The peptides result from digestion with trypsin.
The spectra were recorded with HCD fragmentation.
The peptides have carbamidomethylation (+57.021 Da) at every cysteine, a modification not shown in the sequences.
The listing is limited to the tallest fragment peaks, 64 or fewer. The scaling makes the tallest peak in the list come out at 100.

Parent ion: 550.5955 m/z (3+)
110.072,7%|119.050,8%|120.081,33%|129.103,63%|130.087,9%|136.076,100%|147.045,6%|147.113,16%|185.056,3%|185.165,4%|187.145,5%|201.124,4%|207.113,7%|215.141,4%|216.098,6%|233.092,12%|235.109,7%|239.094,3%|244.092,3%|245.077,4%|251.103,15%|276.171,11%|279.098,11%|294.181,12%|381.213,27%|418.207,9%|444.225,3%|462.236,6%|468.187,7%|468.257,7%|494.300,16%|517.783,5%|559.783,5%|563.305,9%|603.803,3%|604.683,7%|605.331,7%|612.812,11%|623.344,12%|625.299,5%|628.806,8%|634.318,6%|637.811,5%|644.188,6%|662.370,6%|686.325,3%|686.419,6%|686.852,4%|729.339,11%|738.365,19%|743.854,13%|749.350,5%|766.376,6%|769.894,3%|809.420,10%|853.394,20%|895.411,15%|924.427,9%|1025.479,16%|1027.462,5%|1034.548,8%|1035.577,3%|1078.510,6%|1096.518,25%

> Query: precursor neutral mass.
1648.765 Da, found by subtracting 1.00728 from the m/z and multiplying the difference by 3.

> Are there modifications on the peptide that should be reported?
No modifications to list.

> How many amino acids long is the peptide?
It contains 14 residues.

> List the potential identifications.
YDFKATADDELSFK (confidence 0.99)

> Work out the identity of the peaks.
y1 +K at 147.11; y2 +F at 294.18; y3 +S at 381.21; y4 +L at 494.30; y5 +E at 623.34; y6 +D at 738.37; y7 +D at 853.39; y8 +A at 924.43; y9 +T at 1025.48; y10 +A at 1096.52; y11++ +K at 612.81; y13++ +DF at 743.85; b2 +YD at 279.10; b5 +FKA at 625.30; y1-H2O at 129.10; y1-NH3 at 130.09; y2-H2O at 276.17; y5-H2O at 605.33; y10-H2O at 1078.51; y11-H2O++ at 603.80; a2 at 251.10; LS internal at 201.12; SF-CO internal at 207.11; SF internal at 235.11; DE internal at 245.08; DFKA internal at 462.24; Imm-F at 120.08; Imm-Y at 136.08

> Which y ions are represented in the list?
y1, y2, y3, y4, y5, y6, y7, y8, y9, y10, y11 and y13.

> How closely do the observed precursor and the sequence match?
With a calculated m/z of 550.5946, the error comes to +1.6 ppm.